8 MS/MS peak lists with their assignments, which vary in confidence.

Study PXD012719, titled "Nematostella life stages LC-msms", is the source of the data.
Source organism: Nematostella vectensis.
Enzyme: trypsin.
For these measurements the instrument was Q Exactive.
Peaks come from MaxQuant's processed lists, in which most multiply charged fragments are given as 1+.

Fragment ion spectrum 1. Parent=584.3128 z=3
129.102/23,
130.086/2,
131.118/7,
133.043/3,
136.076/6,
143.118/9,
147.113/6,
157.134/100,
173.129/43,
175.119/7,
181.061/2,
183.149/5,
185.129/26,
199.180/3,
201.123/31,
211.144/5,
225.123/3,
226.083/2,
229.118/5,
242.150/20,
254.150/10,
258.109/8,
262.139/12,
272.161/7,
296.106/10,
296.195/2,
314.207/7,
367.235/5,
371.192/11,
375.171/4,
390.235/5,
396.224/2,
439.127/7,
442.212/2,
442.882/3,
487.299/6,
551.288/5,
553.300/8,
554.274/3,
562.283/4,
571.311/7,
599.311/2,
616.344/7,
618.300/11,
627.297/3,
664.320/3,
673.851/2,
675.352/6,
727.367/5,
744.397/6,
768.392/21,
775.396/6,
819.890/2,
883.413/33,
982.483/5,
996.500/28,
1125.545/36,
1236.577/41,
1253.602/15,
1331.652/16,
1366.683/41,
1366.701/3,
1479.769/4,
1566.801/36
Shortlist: unassigned

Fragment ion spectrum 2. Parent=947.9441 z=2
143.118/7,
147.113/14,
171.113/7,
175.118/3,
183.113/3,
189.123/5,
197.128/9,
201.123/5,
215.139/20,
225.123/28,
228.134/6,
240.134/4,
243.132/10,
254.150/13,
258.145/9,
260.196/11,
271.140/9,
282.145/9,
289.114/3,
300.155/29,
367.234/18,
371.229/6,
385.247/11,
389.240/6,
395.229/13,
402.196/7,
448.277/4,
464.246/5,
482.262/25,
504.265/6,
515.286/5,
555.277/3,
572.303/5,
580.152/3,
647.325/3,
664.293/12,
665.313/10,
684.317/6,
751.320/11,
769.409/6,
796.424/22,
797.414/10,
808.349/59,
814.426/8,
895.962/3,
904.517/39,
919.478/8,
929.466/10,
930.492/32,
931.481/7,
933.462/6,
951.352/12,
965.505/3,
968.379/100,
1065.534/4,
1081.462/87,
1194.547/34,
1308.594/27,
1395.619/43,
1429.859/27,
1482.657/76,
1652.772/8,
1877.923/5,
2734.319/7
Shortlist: no reliable match

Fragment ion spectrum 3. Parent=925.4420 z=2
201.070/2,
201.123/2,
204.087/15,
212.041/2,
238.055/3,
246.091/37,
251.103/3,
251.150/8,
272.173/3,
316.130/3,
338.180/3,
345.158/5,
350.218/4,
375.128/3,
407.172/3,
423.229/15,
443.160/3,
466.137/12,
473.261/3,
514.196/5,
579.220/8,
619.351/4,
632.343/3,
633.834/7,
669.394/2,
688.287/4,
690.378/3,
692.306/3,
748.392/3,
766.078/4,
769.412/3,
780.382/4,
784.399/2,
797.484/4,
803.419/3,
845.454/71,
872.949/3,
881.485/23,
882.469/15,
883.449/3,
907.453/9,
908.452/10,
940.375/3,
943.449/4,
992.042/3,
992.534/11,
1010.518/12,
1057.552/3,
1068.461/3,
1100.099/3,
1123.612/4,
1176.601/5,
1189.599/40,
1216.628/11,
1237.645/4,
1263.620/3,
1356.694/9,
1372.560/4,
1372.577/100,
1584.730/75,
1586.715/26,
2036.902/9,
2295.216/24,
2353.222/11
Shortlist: no confident match

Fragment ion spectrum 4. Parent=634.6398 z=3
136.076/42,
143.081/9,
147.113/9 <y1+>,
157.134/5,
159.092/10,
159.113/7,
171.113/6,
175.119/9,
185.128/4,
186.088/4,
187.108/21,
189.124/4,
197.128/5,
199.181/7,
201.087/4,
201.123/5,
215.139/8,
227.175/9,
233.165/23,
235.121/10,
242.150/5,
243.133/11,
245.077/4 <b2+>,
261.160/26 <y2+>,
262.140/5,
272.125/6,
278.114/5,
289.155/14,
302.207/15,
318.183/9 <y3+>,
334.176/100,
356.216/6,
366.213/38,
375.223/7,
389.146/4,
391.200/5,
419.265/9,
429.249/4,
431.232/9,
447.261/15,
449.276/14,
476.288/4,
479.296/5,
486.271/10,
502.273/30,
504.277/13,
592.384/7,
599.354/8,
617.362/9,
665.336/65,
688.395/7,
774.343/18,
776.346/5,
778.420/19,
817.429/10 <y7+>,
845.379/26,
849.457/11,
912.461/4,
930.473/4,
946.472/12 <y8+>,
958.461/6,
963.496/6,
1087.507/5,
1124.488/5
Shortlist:
#1 (ac)-DSDNPKSAVEIKEEGNK: speculative, 25%

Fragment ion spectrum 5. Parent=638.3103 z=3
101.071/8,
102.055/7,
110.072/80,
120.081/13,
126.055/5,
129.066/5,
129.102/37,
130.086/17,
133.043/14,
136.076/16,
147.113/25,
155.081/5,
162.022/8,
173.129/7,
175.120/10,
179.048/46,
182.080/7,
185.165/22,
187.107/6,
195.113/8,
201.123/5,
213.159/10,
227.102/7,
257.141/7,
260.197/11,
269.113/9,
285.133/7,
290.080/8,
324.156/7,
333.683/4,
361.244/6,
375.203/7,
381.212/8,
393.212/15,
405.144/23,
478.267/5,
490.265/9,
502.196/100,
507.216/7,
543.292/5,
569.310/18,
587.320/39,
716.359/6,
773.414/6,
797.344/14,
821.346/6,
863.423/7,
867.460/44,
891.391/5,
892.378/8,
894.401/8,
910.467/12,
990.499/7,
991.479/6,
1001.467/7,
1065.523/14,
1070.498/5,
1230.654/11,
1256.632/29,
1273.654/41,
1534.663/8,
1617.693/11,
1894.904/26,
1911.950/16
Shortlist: unidentified

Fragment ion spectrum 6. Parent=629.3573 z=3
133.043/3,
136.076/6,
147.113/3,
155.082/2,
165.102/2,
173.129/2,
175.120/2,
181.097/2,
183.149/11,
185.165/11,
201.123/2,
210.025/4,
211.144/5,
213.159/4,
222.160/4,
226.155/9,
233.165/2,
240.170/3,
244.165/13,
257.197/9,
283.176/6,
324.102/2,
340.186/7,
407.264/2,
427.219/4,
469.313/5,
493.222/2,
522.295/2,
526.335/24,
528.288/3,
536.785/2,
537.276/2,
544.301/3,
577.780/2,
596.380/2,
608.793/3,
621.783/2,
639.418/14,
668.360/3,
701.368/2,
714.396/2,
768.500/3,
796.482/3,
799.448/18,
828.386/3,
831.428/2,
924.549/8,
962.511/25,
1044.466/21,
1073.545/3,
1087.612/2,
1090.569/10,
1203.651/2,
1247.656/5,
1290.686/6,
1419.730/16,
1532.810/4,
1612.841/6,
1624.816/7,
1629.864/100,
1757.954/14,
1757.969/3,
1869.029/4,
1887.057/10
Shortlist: no reliable match

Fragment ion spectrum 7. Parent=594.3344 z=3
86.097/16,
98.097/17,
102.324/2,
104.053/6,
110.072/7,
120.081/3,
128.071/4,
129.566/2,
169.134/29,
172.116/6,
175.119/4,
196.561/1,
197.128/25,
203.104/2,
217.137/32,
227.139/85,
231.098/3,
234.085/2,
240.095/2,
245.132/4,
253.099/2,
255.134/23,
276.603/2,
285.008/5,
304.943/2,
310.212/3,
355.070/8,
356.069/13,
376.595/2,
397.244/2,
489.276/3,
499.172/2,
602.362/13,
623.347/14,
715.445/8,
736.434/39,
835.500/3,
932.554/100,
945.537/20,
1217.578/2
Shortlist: unknown

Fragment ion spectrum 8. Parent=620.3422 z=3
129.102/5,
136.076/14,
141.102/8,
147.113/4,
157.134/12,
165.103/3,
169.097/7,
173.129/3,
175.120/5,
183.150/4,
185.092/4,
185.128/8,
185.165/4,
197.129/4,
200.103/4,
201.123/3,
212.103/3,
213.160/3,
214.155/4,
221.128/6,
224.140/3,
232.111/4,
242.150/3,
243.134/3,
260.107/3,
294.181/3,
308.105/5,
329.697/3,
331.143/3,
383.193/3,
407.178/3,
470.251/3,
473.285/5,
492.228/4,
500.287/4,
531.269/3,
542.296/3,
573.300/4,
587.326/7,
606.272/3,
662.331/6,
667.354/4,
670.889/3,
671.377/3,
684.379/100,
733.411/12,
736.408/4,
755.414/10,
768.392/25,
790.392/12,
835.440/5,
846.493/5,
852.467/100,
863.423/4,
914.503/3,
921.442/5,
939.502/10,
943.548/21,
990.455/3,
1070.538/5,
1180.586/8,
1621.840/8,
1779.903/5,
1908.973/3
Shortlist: no confident match